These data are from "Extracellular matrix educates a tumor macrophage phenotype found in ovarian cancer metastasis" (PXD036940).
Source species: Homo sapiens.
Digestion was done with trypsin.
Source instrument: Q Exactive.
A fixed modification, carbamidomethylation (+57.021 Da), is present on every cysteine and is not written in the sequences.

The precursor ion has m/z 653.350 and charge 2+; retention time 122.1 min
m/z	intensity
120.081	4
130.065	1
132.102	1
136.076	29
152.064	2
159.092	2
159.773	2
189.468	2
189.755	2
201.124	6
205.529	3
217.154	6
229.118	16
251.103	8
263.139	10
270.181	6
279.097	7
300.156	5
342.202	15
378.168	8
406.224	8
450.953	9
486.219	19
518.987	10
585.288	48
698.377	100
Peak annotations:
ion	m/z
imm Y	136.076
a2	201.124
y2	217.154
b2	229.118
int. DY-CO	251.103
int. YV	263.139
int. GVL	270.181
int. DY	279.097
b3	300.156
int. LLD	342.202
int. DYV	378.168
b5	486.219
b6	585.288
b7	698.377
Match: VEAEGVLLDYVV
Confidence: confident, 99%
Chemical formula: C60H96N12O20 | Theoretical neutral mass: 1304.6864 Da | Cleavages seen: 6 of 11 | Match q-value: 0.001 | Protein match: Laminin subunit alpha-5 (LAMA5, O15230) | Organism: Homo sapiens | Specificity: one end was not made by the enzyme | Order not shown by the fragments: V1-E2, E4-G5, L8-Y10